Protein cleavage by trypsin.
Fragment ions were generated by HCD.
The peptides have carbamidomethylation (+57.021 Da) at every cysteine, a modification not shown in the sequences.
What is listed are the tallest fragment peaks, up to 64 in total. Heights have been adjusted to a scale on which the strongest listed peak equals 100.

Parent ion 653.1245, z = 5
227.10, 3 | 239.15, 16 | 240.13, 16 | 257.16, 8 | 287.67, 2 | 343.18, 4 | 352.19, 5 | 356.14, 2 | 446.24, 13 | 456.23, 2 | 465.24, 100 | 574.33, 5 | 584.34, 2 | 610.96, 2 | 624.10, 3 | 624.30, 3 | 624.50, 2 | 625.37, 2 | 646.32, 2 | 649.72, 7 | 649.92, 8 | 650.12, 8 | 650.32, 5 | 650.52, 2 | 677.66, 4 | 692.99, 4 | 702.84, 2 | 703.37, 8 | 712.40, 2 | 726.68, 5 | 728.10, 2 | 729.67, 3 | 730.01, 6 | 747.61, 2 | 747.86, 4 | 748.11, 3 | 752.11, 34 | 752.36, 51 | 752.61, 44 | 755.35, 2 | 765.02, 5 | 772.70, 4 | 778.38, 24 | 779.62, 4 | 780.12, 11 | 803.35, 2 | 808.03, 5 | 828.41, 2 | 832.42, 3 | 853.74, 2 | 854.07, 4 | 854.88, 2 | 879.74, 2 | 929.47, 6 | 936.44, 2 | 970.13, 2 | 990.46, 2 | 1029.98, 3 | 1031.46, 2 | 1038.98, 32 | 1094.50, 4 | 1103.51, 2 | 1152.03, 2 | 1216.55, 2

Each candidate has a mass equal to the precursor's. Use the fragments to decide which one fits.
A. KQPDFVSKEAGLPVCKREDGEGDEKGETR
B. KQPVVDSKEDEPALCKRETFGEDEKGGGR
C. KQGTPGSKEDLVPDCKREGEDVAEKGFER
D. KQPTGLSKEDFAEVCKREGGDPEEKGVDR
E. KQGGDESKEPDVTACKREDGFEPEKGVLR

Choose D, KQPTGLSKEDFAEVCKREGGDPEEKGVDR.

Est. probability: 99%
What each peak is: 227.10 internal PE, 239.15 b2-H2O, 240.13 b2-NH3, 257.16 b2, 287.67 y5²⁺, 343.18 y6-H2O²⁺, 352.19 y6²⁺, 356.14 internal PEE, 446.24 y4, 456.23 y8-H2O²⁺, 465.24 y8²⁺, 574.33 y5, 584.34 internal PTGLSK, 610.96 y16³⁺, 625.37 b6, 649.72 precursor-NH3⁵⁺, 649.92 precursor-NH3⁵⁺ iso1, 650.12 precursor-NH3⁵⁺ iso2, 650.32 precursor-NH3⁵⁺ iso3, 677.66 y18³⁺, 703.37 y6, 712.40 b7, 726.68 y19³⁺, 765.02 y20³⁺, 778.38 b21³⁺, 808.03 y21³⁺, 832.42 y7, 853.74 b23³⁺, 854.07 b23³⁺ iso1, 879.74 y23³⁺, 929.47 y8, 936.44 y25³⁺, 970.13 y26³⁺